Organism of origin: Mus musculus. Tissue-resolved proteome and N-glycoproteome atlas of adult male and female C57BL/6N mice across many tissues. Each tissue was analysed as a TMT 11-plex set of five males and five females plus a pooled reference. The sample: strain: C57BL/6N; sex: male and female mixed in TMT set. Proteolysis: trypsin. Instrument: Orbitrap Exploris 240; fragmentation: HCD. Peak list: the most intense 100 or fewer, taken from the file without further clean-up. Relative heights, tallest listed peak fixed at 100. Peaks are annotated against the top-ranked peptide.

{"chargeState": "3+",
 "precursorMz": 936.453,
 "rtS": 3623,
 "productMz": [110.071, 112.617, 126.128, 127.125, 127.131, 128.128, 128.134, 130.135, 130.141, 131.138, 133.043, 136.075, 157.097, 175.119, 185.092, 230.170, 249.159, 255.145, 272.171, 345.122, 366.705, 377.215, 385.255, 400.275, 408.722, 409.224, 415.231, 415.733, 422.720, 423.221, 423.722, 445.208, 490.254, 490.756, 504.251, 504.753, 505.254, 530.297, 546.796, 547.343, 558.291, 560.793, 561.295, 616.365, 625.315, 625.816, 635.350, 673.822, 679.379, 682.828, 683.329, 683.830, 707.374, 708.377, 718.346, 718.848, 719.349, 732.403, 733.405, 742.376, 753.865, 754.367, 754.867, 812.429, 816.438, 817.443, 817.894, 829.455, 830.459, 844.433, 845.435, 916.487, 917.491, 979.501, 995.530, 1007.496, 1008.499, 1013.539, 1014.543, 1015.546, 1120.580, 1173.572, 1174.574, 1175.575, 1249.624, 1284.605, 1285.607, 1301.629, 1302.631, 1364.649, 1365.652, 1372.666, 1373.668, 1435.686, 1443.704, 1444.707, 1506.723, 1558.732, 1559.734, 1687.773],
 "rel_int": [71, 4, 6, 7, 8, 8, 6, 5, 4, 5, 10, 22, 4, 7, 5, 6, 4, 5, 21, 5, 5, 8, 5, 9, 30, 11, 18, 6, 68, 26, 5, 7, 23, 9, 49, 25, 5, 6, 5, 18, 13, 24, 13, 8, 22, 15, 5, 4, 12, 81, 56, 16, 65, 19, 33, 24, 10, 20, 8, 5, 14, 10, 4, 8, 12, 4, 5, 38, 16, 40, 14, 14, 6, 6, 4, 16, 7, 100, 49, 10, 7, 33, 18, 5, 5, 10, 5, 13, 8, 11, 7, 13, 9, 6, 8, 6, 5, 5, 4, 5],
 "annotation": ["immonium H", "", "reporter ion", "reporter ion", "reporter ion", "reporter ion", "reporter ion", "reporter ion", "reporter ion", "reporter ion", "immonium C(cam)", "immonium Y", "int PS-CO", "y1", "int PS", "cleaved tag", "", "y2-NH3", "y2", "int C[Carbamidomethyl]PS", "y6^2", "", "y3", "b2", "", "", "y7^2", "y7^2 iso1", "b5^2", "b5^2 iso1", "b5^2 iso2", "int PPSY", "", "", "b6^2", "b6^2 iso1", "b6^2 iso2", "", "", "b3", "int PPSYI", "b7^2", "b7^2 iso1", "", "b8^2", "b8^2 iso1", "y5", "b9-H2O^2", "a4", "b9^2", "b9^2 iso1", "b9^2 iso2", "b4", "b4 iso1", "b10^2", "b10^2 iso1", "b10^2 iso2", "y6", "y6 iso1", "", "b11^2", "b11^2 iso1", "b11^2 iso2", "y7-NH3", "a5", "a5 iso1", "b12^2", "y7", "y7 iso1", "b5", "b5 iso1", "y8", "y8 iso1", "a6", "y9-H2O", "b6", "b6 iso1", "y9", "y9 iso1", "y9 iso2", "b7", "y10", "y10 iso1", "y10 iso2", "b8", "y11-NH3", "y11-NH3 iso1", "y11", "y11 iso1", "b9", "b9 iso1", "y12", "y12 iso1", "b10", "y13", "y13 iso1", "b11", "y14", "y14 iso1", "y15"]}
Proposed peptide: [TMT6plex]-GIFC[Carbamidomethyl]HYLEDAAQC[Carbamidomethyl]PSPPSYIPR
Match confidence: 0.99
Molecular formula: C123[13C]4H188N31[15N]O36S2
Monoisotopic mass: 2806.3410 Da
Explained intensity: 93%
Backbone bonds with an ion: 19 of 21
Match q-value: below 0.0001
Source protein: UDP-glucuronosyltransferase 1A7 (Ugt1a7, Q6ZQM8)
Residues: 172-193
Taxon: Mus musculus
Order taken from the database: G1-I2, S18-Y19